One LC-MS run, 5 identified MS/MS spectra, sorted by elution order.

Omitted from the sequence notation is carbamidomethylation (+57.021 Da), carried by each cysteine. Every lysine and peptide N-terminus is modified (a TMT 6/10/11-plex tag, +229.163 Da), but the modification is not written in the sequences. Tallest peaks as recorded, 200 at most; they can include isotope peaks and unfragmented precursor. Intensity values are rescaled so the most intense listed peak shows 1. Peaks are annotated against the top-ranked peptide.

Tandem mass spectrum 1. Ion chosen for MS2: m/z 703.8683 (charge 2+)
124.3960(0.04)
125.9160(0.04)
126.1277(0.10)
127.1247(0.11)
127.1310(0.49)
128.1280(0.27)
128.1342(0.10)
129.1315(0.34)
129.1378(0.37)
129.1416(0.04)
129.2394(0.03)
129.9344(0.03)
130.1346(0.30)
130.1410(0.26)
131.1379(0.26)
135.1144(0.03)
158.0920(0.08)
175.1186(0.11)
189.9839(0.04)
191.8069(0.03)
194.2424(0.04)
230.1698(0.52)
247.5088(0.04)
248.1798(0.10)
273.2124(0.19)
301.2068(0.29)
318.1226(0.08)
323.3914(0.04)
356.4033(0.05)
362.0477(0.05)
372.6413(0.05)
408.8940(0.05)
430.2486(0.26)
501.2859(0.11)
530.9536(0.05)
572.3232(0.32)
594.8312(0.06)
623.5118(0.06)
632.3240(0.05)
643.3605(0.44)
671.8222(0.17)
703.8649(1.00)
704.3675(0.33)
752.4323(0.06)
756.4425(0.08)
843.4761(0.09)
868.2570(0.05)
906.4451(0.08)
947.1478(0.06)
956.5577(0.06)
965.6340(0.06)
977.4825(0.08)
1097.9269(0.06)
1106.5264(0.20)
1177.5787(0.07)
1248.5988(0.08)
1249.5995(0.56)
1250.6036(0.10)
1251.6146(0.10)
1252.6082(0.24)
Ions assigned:
175.1186,y1+ +R
906.4451,y8+
977.4825,y9+ +A
1106.5264,y10+ +E
301.2068,b1+ +A
430.2486,b2+ +E
501.2859,b3+ +A
572.3232,b4+ +A
643.3605,b5+ +A
756.4425,b6+ +L
843.4761,b7+ +S
158.0920,y1-NH3+
318.1226,y2-NH3+
273.2124,a1+
703.8649,p++
230.1698,cleaved tag
126.1277,tag reporter
127.1247,tag reporter
127.1310,tag reporter
128.1280,tag reporter
128.1342,tag reporter
129.1315,tag reporter
129.1378,tag reporter
129.1416,tag reporter
130.1346,tag reporter
130.1410,tag reporter
131.1379,tag reporter
704.3675,p++ 13C
Candidate peptides:
1. AEAAALSTQCR	99%
Monoisotopic mass: 1405.7187 Da; Backbone bonds with an ion: 8 of 10; Species: Homo sapiens; Observed mass: 1405.722 Da

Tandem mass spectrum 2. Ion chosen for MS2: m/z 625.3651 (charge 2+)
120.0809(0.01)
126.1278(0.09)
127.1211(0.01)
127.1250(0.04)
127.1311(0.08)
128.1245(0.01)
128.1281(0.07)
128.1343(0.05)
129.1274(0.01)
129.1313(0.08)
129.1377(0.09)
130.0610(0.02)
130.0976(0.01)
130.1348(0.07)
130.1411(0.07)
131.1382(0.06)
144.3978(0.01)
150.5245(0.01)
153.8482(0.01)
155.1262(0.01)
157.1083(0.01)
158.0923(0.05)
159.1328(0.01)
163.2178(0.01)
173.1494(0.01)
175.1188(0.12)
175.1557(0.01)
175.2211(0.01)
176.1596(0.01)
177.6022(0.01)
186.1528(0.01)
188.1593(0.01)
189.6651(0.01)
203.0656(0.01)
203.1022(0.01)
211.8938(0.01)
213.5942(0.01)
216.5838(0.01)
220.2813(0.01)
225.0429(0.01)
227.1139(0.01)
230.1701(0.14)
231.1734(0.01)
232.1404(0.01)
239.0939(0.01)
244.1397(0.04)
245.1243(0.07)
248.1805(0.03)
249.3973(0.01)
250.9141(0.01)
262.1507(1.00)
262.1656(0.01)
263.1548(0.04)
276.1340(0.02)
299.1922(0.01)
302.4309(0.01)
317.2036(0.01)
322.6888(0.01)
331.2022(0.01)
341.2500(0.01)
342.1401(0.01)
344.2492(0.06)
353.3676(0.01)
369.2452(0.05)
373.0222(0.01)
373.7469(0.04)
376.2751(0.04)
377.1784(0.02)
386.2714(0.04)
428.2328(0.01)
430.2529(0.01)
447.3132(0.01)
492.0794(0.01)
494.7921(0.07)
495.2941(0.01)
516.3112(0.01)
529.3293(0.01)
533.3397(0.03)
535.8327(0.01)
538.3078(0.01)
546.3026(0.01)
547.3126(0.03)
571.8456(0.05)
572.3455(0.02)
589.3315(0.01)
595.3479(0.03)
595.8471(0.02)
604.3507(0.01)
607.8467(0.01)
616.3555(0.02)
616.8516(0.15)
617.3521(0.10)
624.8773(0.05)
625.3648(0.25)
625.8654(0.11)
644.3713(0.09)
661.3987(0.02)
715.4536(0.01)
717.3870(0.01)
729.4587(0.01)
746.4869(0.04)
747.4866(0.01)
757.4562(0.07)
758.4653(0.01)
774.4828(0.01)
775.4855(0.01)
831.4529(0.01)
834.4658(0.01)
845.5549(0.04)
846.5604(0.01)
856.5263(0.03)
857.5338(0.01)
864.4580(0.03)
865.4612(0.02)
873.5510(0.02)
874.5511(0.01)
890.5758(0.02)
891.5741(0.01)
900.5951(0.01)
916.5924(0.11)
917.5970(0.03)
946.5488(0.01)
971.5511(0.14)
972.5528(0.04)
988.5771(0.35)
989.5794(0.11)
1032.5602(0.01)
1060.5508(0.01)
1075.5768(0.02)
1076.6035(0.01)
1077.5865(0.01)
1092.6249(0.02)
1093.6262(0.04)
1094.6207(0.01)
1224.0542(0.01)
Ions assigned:
175.1188,y1+ +R
262.1507,y2+ +S
377.1784,y3+ +D
589.3315,y5+ +LV
717.3870,y6+ +Q
864.4580,y7+ +F
386.2714,b1+ +R
533.3397,b2+ +F
661.3987,b3+ +Q
774.4828,b4+ +L
873.5510,b5+ +V
988.5771,b6+ +D
494.7921,b6++
538.3078,b7++ +S
157.1083,y1-H2O+
158.0923,y1-NH3+
244.1397,y2-H2O+
245.1243,y2-NH3+
516.3112,b2-NH3+
644.3713,b3-NH3+
757.4562,b4-NH3+
856.5263,b5-NH3+
971.5511,b6-NH3+
746.4869,a4+
845.5549,a5+
616.3555,p-H2O++
616.8516,p-NH3++
625.3648,p++
203.0656,int DS
276.1340,int FQ
120.0809,imm(F)
230.1701,cleaved tag
126.1278,tag reporter
127.1211,tag reporter
127.1250,tag reporter
127.1311,tag reporter
128.1245,tag reporter
128.1281,tag reporter
128.1343,tag reporter
129.1274,tag reporter
129.1313,tag reporter
129.1377,tag reporter
130.1348,tag reporter
130.1411,tag reporter
131.1382,tag reporter
231.1734,cleaved tag 13C
263.1548,y2+ 13C
495.2941,b6++ 13C
617.3521,p-NH3++ 13C
625.8654,p++ 13C
747.4866,a4+ 13C
758.4653,b4-NH3+ 13C
775.4855,b4+ 13C
846.5604,a5+ 13C
857.5338,b5-NH3+ 13C
865.4612,y7+ 13C
874.5511,b5+ 13C
972.5528,b6-NH3+ 13C
989.5794,b6+ 13C
Candidate peptides:
1. RFQLVDSR	99%
Monoisotopic mass: 1248.7142 Da; Backbone bonds with an ion: 7 of 7; Species: Homo sapiens; Observed mass: 1248.716 Da

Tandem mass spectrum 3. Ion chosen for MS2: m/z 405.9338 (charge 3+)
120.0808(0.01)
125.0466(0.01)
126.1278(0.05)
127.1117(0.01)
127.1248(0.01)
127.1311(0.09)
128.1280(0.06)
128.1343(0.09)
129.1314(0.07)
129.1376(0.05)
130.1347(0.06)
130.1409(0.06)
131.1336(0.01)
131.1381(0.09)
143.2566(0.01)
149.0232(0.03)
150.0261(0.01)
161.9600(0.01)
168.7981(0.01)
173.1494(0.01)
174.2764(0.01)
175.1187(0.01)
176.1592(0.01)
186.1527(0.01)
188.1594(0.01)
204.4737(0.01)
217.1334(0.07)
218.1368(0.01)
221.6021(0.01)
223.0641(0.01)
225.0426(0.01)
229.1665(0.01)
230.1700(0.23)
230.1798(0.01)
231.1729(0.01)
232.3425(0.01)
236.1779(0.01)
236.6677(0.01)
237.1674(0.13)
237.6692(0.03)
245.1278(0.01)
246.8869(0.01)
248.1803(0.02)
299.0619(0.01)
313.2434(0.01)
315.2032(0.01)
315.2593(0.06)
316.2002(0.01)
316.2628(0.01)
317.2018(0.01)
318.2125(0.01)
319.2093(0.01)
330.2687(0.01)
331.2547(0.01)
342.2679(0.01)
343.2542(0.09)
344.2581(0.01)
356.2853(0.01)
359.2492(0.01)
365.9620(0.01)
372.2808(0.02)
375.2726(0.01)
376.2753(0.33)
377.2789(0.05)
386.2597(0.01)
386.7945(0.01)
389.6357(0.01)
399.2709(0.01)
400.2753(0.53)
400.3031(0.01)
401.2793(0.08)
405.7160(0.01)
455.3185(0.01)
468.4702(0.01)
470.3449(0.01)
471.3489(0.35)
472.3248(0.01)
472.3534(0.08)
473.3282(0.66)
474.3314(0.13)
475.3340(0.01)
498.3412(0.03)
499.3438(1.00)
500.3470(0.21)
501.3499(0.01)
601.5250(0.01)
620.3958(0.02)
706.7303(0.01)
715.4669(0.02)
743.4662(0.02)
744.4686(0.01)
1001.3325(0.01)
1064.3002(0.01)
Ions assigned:
376.2753,y1+ +K
473.3282,y2+ +P
237.1674,y2++
620.3958,y3+ +F
343.2542,b1+ +I
400.2753,b2+ +G
499.3438,b3+ +V
743.4662,b5+ +PF
359.2492,y1-NH3+
455.3185,y2-H2O+
315.2593,a1+
372.2808,a2+
471.3489,a3+
715.4669,a5+
217.1334,int PF-CO
245.1278,int PF
120.0808,imm(F)
230.1700,cleaved tag
126.1278,tag reporter
127.1248,tag reporter
127.1311,tag reporter
128.1280,tag reporter
128.1343,tag reporter
129.1314,tag reporter
129.1376,tag reporter
130.1347,tag reporter
130.1409,tag reporter
131.1336,tag reporter
131.1381,tag reporter
218.1368,int PF-CO 13C
231.1729,cleaved tag 13C
237.6692,y2++ 13C
316.2628,a1+ 13C
344.2581,b1+ 13C
377.2789,y1+ 13C
401.2793,b2+ 13C
472.3534,a3+ 13C
474.3314,y2+ 13C
475.3340,y2+ 13C2
500.3470,b3+ 13C
501.3499,b3+ 13C2
744.4686,b5+ 13C
Candidate peptides:
1. IGVPFPK	99%
Monoisotopic mass: 1214.7793 Da; Backbone bonds with an ion: 6 of 6; Observed mass: 1214.780 Da

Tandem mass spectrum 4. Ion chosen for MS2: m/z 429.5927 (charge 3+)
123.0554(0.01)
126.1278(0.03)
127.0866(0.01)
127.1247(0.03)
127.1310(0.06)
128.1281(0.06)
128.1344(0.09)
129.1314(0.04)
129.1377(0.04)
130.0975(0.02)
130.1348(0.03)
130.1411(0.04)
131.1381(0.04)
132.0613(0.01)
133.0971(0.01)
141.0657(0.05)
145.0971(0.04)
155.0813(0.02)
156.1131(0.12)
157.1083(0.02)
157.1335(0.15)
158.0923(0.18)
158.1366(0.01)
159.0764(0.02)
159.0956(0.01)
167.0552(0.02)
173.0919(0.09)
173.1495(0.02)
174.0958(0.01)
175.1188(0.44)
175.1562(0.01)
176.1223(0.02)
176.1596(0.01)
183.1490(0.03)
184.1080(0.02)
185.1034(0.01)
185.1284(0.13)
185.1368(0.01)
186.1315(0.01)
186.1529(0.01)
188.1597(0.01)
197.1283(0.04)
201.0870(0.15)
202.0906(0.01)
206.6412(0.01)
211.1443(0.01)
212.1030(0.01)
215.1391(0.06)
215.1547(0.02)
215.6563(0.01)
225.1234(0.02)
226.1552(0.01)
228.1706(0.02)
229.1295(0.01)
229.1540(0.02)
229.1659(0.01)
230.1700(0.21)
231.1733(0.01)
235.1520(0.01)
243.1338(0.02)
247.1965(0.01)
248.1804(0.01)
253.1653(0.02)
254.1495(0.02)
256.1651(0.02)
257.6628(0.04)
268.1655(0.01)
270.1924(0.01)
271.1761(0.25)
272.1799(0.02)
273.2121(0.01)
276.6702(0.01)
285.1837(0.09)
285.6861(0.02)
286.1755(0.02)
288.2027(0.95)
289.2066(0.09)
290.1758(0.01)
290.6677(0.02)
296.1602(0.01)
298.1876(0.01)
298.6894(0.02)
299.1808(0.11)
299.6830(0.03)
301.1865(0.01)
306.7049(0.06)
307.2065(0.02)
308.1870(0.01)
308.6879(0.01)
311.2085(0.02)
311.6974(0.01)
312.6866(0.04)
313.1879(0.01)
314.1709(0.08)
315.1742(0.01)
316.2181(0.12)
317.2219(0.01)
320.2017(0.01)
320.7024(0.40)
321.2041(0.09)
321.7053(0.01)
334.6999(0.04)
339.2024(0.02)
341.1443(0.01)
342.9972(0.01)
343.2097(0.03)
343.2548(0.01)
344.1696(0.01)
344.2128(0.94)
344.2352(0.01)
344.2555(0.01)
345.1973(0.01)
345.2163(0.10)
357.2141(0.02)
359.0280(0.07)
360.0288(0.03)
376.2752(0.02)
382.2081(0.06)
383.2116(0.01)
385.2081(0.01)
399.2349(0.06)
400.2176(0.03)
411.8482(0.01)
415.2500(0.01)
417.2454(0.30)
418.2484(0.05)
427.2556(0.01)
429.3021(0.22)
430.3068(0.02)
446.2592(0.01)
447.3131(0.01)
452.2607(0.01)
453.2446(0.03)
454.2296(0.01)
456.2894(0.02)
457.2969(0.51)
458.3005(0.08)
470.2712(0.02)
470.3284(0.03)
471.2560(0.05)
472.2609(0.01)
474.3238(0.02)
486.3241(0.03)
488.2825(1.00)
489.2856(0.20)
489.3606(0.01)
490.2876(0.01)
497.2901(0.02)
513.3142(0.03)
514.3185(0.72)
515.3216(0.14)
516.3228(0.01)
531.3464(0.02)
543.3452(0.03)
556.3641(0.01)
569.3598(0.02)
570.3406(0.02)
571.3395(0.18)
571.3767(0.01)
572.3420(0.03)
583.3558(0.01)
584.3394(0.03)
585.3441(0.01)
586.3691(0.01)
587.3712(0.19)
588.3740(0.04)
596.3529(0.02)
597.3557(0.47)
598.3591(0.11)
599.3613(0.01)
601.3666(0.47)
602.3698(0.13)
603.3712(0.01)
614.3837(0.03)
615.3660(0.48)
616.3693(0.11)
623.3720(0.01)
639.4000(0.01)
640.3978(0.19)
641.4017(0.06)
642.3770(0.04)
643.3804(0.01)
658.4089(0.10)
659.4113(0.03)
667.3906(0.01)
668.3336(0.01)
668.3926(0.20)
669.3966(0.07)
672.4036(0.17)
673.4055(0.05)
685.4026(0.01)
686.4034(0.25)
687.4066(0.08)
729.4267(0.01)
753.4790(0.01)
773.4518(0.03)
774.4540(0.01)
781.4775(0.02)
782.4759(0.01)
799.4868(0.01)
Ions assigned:
175.1188,y1+ +R
288.2027,y2+ +L
417.2454,y3+ +E
488.2825,y4+ +A
601.3666,y5+ +L
301.1865,y5++
672.4036,y6+ +A
773.4518,y7+ +T
344.2128,b1+ +N
457.2969,b2+ +L
514.3185,b3+ +G
615.3660,b4+ +T
686.4034,b5+ +A
799.4868,b6+ +L
157.1083,y1-H2O+
158.0923,y1-NH3+
270.1924,y2-H2O+
271.1761,y2-NH3+
399.2349,y3-H2O+
400.2176,y3-NH3+
470.2712,y4-H2O+
471.2560,y4-NH3+
583.3558,y5-H2O+
584.3394,y5-NH3+
497.2901,b3-NH3+
597.3557,b4-H2O+
668.3926,b5-H2O+
781.4775,b6-H2O+
316.2181,a1+
486.3241,a3+
587.3712,a4+
658.4089,a5+
141.0657,int GT-H2O
145.0971,int TA-CO
155.0813,int TA-H2O
157.1335,int AL-CO
159.0764,int GT
173.0919,int TA
185.1284,int AL
201.0870,int AE
215.1391,int EL-CO
225.1234,int EL-H2O
243.1338,int EL
256.1651,int ALA
268.1655,int TAL-H2O
286.1755,int TAL
296.1602,int LAE-H2O
314.1709,int LAE
357.2141,int TALA
385.2081,int ALAE
427.2556,int LAEL
230.1700,cleaved tag
126.1278,tag reporter
127.1247,tag reporter
127.1310,tag reporter
128.1281,tag reporter
128.1344,tag reporter
129.1314,tag reporter
129.1377,tag reporter
130.1348,tag reporter
130.1411,tag reporter
131.1381,tag reporter
158.1366,int AL-CO 13C
159.0956,y1-NH3+ 13C
174.0958,int TA 13C
176.1223,y1+ 13C
186.1315,int AL 13C
202.0906,int AE 13C
231.1733,cleaved tag 13C
272.1799,y2-NH3+ 13C
289.2066,y2+ 13C
315.1742,int LAE 13C
317.2219,a1+ 13C
418.2484,y3+ 13C
458.3005,b2+ 13C
472.2609,y4-NH3+ 13C
489.2856,y4+ 13C
490.2876,y4+ 13C2
515.3216,b3+ 13C
516.3228,b3+ 13C2
585.3441,y5-NH3+ 13C
588.3740,a4+ 13C
598.3591,b4-H2O+ 13C
599.3613,b4-H2O+ 13C2
602.3698,y5+ 13C
603.3712,y5+ 13C2
616.3693,b4+ 13C
659.4113,a5+ 13C
669.3966,b5-H2O+ 13C
673.4055,y6+ 13C
687.4066,b5+ 13C
774.4540,y7+ 13C
782.4759,b6-H2O+ 13C
Candidate peptides:
1. NLGTALAELR	99%
Monoisotopic mass: 1285.7557 Da; Backbone bonds with an ion: 9 of 9; Species: Homo sapiens; Observed mass: 1285.756 Da

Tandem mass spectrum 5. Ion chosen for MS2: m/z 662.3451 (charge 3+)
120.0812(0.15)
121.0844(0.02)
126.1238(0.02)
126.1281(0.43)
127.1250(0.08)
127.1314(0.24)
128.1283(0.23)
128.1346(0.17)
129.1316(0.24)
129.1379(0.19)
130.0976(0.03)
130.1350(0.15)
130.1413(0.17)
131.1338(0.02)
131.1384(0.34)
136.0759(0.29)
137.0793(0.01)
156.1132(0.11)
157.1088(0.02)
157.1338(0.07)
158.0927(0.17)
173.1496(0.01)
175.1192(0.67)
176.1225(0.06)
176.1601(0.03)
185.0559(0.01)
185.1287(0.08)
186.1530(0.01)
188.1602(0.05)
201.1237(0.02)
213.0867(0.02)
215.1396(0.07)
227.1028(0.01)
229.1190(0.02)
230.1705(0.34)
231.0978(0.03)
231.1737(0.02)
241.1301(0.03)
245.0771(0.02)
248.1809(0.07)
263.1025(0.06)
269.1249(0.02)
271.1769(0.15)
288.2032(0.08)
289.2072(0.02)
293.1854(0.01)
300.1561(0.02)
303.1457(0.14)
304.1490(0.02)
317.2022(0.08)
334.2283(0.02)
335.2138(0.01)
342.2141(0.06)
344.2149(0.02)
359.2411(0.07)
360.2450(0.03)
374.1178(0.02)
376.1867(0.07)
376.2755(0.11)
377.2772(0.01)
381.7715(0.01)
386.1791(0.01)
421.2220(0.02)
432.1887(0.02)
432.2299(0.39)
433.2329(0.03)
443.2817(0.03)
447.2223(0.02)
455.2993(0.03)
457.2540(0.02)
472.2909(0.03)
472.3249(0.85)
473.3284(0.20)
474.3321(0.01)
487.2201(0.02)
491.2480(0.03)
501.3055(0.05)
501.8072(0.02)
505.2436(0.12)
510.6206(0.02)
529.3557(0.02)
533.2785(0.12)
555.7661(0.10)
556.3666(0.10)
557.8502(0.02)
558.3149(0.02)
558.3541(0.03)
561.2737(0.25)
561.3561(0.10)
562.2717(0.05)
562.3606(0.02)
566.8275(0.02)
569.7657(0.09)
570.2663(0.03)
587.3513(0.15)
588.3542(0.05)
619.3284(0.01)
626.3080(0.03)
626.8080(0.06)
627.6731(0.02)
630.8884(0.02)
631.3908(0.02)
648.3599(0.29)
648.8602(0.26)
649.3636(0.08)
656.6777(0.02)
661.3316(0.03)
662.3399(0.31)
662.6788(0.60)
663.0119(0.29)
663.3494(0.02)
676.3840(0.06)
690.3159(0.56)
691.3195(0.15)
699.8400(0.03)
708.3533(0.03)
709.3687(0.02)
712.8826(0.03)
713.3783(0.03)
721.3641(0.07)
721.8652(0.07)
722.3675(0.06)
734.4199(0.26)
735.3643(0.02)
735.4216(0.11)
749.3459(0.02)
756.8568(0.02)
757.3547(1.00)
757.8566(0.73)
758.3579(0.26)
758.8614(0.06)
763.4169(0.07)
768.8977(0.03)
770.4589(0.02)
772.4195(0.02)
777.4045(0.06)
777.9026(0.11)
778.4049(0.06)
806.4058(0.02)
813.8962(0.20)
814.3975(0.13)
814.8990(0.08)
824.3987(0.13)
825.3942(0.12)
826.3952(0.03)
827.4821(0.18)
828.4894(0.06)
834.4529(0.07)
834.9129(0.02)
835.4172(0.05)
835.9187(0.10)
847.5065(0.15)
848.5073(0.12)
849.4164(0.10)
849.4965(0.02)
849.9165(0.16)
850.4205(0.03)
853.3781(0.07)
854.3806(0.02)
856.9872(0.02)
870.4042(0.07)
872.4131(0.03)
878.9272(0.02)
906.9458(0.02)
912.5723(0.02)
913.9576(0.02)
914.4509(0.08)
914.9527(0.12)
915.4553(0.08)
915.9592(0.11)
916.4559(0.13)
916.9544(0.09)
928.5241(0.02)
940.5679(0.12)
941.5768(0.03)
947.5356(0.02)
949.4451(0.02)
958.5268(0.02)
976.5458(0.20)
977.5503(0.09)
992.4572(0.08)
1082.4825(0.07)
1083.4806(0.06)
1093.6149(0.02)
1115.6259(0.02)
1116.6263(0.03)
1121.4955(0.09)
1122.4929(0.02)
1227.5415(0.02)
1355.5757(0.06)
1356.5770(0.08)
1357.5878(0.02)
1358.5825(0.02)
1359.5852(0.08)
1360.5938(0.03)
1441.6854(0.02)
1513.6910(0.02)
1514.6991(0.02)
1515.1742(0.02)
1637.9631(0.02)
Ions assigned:
175.1192,y1+ +R
288.2032,y2+ +L
359.2411,y3+ +A
472.3249,y4+ +L
587.3513,y5+ +D
734.4199,y6+ +F
847.5065,y7+ +L
976.5458,y8+ +E
566.8275,y9++ +R
648.3599,y10++ +Y
712.8826,y11++ +E
777.4045,y12++ +E
834.9129,y13++ +D
317.2022,b1+ +S
432.2299,b2+ +D
561.2737,b3+ +E
690.3159,b4+ +E
853.3781,b5+ +Y
505.2436,b6++ +R
569.7657,b7++ +E
626.3080,b8++ +L
699.8400,b9++ +F
1513.6910,b10+ +D
757.3547,b10++
813.8962,b11++ +L
849.4164,b12++ +A
157.1088,y1-H2O+
158.0927,y1-NH3+
271.1769,y2-NH3+
342.2141,y3-NH3+
455.2993,y4-NH3+
1115.6259,y9-NH3+
558.3149,y9-NH3++
992.4572,b6-NH3+
1121.4955,b7-NH3+
533.2785,a3+
157.1338,int LA-CO
185.1287,int LA
201.1237,int DL-CO
229.1190,int DL
245.0771,int DE
263.1025,int FD
300.1561,int DLA
374.1178,int DEE
376.1867,int LFD
447.2223,int FDLA
120.0812,imm(F)
136.0759,imm(Y)
230.1705,cleaved tag
126.1238,tag reporter
126.1281,tag reporter
127.1250,tag reporter
127.1314,tag reporter
128.1283,tag reporter
128.1346,tag reporter
129.1316,tag reporter
129.1379,tag reporter
130.1350,tag reporter
130.1413,tag reporter
131.1338,tag reporter
131.1384,tag reporter
121.0844,imm(F) 13C
137.0793,imm(Y) 13C
176.1225,y1+ 13C
231.1737,cleaved tag 13C
289.2072,y2+ 13C
360.2450,y3+ 13C
433.2329,b2+ 13C
473.3284,y4+ 13C
474.3321,y4+ 13C2
562.2717,b3+ 13C
570.2663,b7++ 13C
588.3542,y5+ 13C
648.8602,y10++ 13C
649.3636,y10++ 13C2
691.3195,b4+ 13C
713.3783,y11++ 13C
735.4216,y6+ 13C
757.8566,b10++ 13C
758.3579,b10++ 13C2
758.8614,b10++ 13C3
777.9026,y12++ 13C
778.4049,y12++ 13C2
814.3975,b11++ 13C
814.8990,b11++ 13C2
848.5073,y7+ 13C
849.9165,b12++ 13C
850.4205,b12++ 13C2
854.3806,b5+ 13C
977.5503,y8+ 13C
1122.4929,b7-NH3+ 13C
1514.6991,b10+ 13C
Candidate peptides:
1. SDEEYRELFDLALR	99%
Monoisotopic mass: 1984.0105 Da; Backbone bonds with an ion: 13 of 13; Species: Homo sapiens; Observed mass: 1984.013 Da

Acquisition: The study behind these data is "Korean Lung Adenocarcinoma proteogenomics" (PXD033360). Derived from Homo sapiens. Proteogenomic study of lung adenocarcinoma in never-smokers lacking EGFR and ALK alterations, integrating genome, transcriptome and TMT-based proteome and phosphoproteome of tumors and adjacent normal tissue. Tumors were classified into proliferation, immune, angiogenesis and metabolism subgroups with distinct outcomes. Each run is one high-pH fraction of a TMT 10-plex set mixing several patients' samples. Conditions of this sample: material: lung tissue; clinical group: never-smoker lung adenocarcinoma without EGFR or ALK alteration; extract: tryptic peptides, high-pH reversed-phase fraction, global proteome; fraction: 4. The proteins had been digested by trypsin. Acquired on Q Exactive with HCD.